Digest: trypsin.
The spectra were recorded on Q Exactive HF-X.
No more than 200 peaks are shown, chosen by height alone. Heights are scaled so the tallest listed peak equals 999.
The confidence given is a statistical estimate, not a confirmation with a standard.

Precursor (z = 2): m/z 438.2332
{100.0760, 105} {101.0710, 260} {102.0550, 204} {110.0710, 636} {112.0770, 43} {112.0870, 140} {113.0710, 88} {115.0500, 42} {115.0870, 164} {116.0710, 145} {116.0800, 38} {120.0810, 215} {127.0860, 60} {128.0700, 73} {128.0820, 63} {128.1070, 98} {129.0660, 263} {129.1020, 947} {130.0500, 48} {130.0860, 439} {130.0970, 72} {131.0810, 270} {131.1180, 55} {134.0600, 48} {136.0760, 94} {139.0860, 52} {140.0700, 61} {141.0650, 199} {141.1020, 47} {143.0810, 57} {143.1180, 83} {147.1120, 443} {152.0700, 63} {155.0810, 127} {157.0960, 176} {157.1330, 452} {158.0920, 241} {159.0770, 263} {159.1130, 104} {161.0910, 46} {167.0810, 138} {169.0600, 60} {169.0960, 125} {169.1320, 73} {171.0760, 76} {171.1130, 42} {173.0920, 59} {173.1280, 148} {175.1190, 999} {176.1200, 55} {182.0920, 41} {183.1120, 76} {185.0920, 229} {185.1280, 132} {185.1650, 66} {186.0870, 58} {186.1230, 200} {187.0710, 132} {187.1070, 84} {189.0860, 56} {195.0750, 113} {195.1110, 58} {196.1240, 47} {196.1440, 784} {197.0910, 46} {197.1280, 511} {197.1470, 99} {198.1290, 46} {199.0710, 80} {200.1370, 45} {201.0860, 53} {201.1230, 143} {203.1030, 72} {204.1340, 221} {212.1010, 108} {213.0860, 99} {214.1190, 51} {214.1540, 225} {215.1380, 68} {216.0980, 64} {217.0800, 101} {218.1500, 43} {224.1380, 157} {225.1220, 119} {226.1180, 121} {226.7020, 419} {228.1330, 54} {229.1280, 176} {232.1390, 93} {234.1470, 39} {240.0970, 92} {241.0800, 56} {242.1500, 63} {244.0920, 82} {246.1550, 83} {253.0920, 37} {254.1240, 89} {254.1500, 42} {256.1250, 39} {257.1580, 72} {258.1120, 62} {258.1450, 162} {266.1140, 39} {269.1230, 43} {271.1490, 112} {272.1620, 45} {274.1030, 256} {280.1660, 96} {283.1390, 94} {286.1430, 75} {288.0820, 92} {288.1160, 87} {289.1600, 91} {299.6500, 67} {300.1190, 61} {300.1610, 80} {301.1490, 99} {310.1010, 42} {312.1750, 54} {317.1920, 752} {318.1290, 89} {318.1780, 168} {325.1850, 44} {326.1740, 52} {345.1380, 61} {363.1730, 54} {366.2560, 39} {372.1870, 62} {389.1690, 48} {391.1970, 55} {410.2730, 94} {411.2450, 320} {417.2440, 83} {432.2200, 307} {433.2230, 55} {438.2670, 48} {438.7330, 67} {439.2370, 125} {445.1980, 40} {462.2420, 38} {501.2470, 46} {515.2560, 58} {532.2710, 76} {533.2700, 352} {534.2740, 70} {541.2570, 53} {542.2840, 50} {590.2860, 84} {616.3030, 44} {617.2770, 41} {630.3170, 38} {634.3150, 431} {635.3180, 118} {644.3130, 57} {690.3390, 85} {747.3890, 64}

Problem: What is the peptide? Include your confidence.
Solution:
  QLTTDAAR [confident, 99%]

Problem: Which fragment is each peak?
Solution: [(175.1190, "y1"), (317.1920, "y3"), (634.3150, "y6"), (533.2700, "y5"), (432.2200, "y4"), (101.0710, "a1"), (158.0920, "y1-NH3"), (214.1540, "a2"), (229.1280, "y2-NH3"), (224.1380, "b2-H2O"), (112.0870, "imm(R-NH3)"), (225.1220, "b2-NH3"), (635.3180, "y6 M+1"), (318.1290, "internal TTD"), (246.1550, "y2"), (534.2740, "y5 M+1"), (747.3890, "y7"), (242.1500, "b2"), (300.1190, "internal TTD-H2O"), (515.2560, "y5-H2O"), (176.1200, "y1 M+1"), (433.2230, "y4 M+1"), (541.2570, "b5-H2O"), (326.1740, "b3-NH3"), (389.1690, "internal TTDA"), (325.1850, "b3-H2O"), (616.3030, "y6-H2O"), (630.3170, "b6")]

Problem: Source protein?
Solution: Mediator of RNA polymerase II transcription subunit 8 (MED8, Q96G25), residues 123 to 130.

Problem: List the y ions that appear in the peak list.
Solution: y1, y2, y3, y4, y5, y6 and y7.

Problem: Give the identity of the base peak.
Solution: That's y1 at m/z 175.1190, in other words the last residue (R), charge 1+.

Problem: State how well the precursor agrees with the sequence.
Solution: The m/z should be 438.2327 in theory, so the error is +1.1 ppm.